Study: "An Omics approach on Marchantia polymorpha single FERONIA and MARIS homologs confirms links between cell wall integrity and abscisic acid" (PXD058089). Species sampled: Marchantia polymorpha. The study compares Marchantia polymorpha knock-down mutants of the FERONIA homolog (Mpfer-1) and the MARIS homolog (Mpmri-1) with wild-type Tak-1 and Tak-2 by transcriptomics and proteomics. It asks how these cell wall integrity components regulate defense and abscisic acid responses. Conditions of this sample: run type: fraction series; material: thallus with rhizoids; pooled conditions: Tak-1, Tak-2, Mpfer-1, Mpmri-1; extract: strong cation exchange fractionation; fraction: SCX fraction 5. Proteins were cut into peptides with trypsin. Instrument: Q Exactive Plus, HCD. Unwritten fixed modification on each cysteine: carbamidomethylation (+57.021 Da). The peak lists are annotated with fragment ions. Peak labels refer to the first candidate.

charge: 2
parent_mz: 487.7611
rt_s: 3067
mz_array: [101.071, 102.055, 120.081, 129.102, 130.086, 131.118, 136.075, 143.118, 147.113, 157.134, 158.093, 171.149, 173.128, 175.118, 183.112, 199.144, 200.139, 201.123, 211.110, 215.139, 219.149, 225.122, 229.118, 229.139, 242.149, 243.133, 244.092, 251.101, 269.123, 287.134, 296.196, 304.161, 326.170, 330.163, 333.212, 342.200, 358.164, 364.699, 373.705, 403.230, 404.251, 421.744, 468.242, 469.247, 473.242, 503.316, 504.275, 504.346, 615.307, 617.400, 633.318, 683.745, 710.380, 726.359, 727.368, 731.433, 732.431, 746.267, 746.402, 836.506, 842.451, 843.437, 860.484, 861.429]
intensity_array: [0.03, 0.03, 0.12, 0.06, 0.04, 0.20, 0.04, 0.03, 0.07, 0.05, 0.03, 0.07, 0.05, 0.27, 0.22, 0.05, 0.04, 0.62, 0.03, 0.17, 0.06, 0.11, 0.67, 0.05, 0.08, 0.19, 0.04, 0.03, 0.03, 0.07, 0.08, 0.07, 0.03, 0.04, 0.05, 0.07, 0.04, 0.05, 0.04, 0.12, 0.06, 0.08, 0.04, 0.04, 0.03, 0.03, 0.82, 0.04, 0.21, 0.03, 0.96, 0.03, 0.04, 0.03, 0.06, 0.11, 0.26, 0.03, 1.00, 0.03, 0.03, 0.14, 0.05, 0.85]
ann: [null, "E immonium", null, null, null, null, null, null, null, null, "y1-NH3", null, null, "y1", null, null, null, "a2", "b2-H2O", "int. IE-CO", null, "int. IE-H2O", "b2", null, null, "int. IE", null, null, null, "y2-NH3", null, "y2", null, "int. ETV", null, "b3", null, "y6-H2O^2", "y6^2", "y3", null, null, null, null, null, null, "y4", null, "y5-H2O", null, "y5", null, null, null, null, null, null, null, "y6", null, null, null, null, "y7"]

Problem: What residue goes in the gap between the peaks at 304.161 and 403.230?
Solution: The residue mass of valine (V) is 99.068, which matches the gap of 99.069.

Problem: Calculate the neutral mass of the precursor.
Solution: The calculation (m/z − 1.00728) × 2 returns 973.508 Da.

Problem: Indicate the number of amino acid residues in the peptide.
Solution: Its length is 8 residues.

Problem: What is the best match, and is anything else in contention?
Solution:
1) LDIETVER - almost certain